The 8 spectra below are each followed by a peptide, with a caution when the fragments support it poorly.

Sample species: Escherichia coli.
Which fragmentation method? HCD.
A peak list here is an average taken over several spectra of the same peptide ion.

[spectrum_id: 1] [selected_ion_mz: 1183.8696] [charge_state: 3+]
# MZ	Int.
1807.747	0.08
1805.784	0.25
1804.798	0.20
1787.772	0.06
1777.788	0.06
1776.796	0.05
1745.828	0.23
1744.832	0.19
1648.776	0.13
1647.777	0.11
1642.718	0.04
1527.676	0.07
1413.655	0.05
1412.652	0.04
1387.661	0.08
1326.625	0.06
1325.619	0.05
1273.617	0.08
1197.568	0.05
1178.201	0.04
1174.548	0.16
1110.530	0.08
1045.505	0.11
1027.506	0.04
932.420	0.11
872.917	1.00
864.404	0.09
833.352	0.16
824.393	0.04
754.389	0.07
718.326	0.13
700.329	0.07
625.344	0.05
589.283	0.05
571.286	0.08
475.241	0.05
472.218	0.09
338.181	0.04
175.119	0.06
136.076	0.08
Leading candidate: LFNHLENN[Deamidated]QSQSN[Deamidated]GGYPPYNVELVDENHYR
Estimated confidence: tentative, 45%
Runners-up: LFNHLEN[Deamidated]NQSQSN[Deamidated]GGYPPYNVELVDENHYR (tentative, 40%); LFNHLENNQSQSN[Deamidated]GGYPPYN[Deamidated]VELVDENHYR (doubtful, 5%)
Positional isomers that this scan does not fully resolve.
Peak identities (top candidate): 872.92 [y14++], 1805.78 [b16+], 1745.83 [y14+ iso1], 1744.83 [y14+], 1174.55 [y9+], 833.35 [y6+], 1648.78 [y13+ iso1], 718.33 [y5+], 1647.78 [y13+], 1045.51 [y8+], 932.42 [y7+], 864.40 [y14-NH3++], 472.22 [internal PPYN], 1387.66 [y11+], 136.08 [Imm-Y], 571.29 [internal PPYNV], 1273.62 [y10+], 754.39 [b6+], 700.33 [internal PPYNVE], 1787.77 [b16-H2O+], 1777.79 [a16+], 175.12 [y1+], 589.28 [y4+], 625.34 [b5+], 475.24 [y3+], 1642.72 [b15+], 1178.20 [precursor-NH3+++], 338.18 [y2+], 824.39 [y13++]

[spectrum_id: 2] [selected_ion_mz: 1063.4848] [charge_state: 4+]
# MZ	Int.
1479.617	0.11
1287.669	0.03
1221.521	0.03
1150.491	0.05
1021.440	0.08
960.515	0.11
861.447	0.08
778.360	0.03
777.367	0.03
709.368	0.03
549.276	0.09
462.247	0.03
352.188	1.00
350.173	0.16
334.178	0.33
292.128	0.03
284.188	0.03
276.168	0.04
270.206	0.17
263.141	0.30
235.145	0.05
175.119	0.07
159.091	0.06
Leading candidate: LGFKGETQVTDQLTGYGQWEYQIQGN[Deamidated]SAEN[Deamidated]ENNSWTR
Estimated confidence: doubtful, 35%
Runners-up: LGFKGETQVTDQLTGYGQWEYQIQGN[Deamidated]SAENENN[Deamidated]SWTR (doubtful, 30%); LGFKGETQVTDQLTGYGQWEYQIQGN[Deamidated]SAENEN[Deamidated]NSWTR (doubtful, 20%)
Positional isomers that this scan does not fully resolve.
Peak identities (top candidate): 960.52 [b9+], 549.28 [y4+], 861.45 [b8+], 1021.44 [y8+], 175.12 [y1+], 159.09 [Imm-W], 1150.49 [y9+], 276.17 [y2+], 777.37 [y6+], 1221.52 [y10+], 462.25 [y3+], 709.37 [b13++]

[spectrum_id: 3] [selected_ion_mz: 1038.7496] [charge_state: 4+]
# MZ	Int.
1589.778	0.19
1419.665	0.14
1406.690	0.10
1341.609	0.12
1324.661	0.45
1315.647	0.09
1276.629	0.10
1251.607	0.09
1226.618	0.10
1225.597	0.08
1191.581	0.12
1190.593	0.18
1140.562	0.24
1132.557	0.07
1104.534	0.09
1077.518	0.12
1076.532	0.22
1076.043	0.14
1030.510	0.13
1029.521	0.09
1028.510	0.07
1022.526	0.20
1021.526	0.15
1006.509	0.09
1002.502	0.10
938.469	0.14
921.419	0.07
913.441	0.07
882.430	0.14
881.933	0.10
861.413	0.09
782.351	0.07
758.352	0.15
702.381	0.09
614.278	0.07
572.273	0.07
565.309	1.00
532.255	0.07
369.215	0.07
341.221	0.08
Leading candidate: LGGN[Deamidated]GDVWLNANEYPTAVEFQLTQQTLNRYPEC[Carbamidomethyl]QPK
Estimated confidence: fairly confident, 90%
Explained intensity: 44%; Bond coverage: 14 of 35
Peak identities: 1324.66 [y22++], 1140.56 [y18++], 1076.53 [y17++ iso1], 758.35 [y6+], 1076.04 [y17++], 882.43 [y14++ iso1], 938.47 [y15++], 1341.61 [b13+], 1077.52 [y8+], 1002.50 [y16++], 881.93 [y14++], 1315.65 [y22-H2O++], 1251.61 [y31+++], 614.28 [b7+], 369.22 [internal PTAV], 782.35 [b8-H2O+], 913.44 [b9+], 532.26 [y4+], 921.42 [y7+]

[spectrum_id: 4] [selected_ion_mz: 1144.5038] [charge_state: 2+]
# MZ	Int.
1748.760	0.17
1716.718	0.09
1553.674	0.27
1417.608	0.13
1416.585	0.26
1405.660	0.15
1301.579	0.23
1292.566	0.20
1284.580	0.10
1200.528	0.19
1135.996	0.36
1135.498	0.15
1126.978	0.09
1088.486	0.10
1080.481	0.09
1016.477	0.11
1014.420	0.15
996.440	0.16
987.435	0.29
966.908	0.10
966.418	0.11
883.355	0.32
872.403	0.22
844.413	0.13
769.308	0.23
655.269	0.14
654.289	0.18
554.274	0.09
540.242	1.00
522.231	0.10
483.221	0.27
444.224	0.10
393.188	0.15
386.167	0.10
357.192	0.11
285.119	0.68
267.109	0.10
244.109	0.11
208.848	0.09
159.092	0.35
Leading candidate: LGWSQYHDTGFINNN[Deamidated]GPTHE
Estimated confidence: confident, 98%
Explained intensity: 90%; Bond coverage: 15 of 19
Peak identities: 540.24 [y5+], 285.12 [y2+], 1136.00 [precursor-NH3++], 159.09 [Imm-W], 883.36 [y8+], 987.44 [b8+], 1553.67 [y14+], 483.22 [y4+], 1416.59 [y13+], 1301.58 [y12+], 769.31 [y7+], 872.40 [b7+], 1292.57 [b11+], 1200.53 [y11+], 1748.76 [b15+], 996.44 [y9+], 1405.66 [b12+], 1135.50 [precursor-H2O++], 393.19 [internal GPTH], 655.27 [y6+], 1417.61 [y13+ iso1], 844.41 [a7+], 244.11 [internal GW], 966.42 [y17++], 357.19 [b3+], 966.91 [y17++ iso1], 267.11 [y2-H2O+], 522.23 [y5-H2O+], 386.17 [y3+], 444.22 [b4+], 1088.49 [b9+], 1716.72 [y15+], 554.27 [b5-H2O+]

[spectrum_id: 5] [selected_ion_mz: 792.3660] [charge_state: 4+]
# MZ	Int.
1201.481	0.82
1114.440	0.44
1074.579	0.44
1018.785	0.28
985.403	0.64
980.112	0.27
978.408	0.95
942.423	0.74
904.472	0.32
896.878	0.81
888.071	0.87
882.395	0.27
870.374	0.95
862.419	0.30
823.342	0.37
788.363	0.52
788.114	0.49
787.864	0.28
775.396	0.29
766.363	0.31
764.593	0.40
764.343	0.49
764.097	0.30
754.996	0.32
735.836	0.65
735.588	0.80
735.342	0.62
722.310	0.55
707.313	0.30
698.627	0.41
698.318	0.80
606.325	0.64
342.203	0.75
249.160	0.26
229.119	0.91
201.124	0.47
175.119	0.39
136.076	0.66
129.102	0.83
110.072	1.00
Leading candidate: LDLYGKVDGLHYFSDNKSEDGDQTYMR
Estimated confidence: confident, 99%
Explained intensity: 84%; Bond coverage: 15 of 26
Peak identities: 110.07 [Imm-H], 978.41 [y16++], 870.37 [y7+], 229.12 [b2+], 888.07 [y23+++], 1201.48 [y10+], 896.88 [y15++], 735.59 [y25++++ iso1], 342.20 [b3+], 942.42 [y24+++], 136.08 [Imm-Y], 735.84 [y25++++ iso2], 606.33 [b11++], 985.40 [y8+], 735.34 [y25++++], 722.31 [y12++], 788.36 [precursor-NH3++++ iso1], 788.11 [precursor-NH3++++], 764.34 [y26++++ iso1], 201.12 [a2+], 1114.44 [y9+], 1074.58 [b10+], 764.59 [y26++++ iso2], 175.12 [y1+], 823.34 [y14++], 904.47 [b8+], 755.00 [y19+++], 766.36 [b20+++], 862.42 [b15++], 764.10 [y26++++], 787.86 [precursor-H2O++++], 980.11 [y25+++]

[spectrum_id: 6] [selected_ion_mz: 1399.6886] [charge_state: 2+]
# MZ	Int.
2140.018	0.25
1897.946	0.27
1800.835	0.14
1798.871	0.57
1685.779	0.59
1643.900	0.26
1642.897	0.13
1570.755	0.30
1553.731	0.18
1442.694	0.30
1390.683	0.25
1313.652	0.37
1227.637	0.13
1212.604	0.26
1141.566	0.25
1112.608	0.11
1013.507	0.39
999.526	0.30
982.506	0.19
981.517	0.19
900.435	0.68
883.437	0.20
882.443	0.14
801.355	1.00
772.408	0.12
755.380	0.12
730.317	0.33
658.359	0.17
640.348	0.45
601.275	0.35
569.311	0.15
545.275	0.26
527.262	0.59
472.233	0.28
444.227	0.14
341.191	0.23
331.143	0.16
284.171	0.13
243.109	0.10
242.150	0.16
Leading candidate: LGAMATIN[Deamidated]QVIDQETAQLVAEEMGHK
Estimated confidence: fairly confident, 95%
Explained intensity: 76%; Bond coverage: 19 of 25
Peak identities: 801.36 [y7+], 527.26 [b6-H2O+], 1685.78 [y15+], 1798.87 [y16+], 640.35 [b7-H2O+], 1013.51 [y9+], 1313.65 [y12+], 601.28 [y5+], 730.32 [y6+], 1442.69 [y13+], 1570.76 [y14+], 472.23 [y4+], 1897.95 [y17+], 1212.60 [y11+], 545.28 [b6+], 1141.57 [y10+], 1390.68 [precursor-H2O++], 341.19 [y3+], 883.44 [b9-H2O+], 982.51 [b10-H2O+], 1553.73 [y14-NH3+], 658.36 [b7+], 242.15 [b3+], 331.14 [internal GAMA], 444.23 [b5+], 284.17 [y2+], 755.38 [b8-H2O+]

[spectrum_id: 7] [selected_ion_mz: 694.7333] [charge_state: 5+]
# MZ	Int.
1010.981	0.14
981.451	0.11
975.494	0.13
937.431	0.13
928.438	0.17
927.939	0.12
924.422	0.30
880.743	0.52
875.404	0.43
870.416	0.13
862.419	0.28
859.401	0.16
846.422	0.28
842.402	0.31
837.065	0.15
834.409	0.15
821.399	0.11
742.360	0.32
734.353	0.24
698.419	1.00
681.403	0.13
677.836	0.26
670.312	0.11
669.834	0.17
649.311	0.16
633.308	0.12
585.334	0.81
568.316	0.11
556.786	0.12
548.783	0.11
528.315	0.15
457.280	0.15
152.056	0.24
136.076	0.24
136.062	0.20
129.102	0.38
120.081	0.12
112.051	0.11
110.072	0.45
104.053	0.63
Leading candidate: KTN[Deamidated]LAGLMDGYFHHEASIEGGQHLNVNVM[Oxidation]NR
Estimated confidence: fairly confident, 90%
Explained intensity: 45%; Bond coverage: 11 of 30
Peak identities: 104.05 [Imm-M], 880.74 [y23+++], 110.07 [Imm-H], 742.36 [y13++], 842.40 [y15++], 924.42 [y24+++], 862.42 [y7+], 677.84 [y12++], 136.08 [Imm-Y], 928.44 [b9-NH3+], 649.31 [y5+], 1010.98 [y18++], 937.43 [b17++], 975.49 [y8+], 681.40 [b7-H2O+], 120.08 [Imm-F], 556.79 [y9++], 568.32 [b6-H2O+]

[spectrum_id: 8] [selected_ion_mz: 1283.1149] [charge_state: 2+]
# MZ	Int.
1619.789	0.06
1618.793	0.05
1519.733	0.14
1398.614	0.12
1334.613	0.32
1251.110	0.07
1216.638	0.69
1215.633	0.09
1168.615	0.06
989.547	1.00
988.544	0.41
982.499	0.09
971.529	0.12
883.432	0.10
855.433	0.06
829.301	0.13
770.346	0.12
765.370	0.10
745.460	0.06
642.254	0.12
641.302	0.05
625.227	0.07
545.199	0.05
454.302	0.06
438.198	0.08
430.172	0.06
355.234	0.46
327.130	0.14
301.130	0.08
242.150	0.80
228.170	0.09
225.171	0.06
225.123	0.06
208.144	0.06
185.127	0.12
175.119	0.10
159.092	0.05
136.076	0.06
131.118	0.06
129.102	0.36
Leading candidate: KPDNWEIVGKPQSQEAYGCM[Oxidation]LR
Estimated confidence: fairly confident, 90%
Explained intensity: 24%; Bond coverage: 6 of 21
Peak identities: 1334.61 [y12-CH4SO+], 1519.73 [y14-CH4SO+], 770.35 [b6+], 1398.61 [y12+], 765.37 [y7-CH4SO+], 175.12 [y1+], 883.43 [b7+], 982.50 [b8+], 438.20 [b4-NH3+], 1251.11 [precursor-CH4SO++], 208.14 [b2-H2O+], 136.08 [Imm-Y], 1619.79 [y15-CH4SO+ iso1], 855.43 [a7+], 1618.79 [y15-CH4SO+], 641.30 [b5+], 159.09 [Imm-W]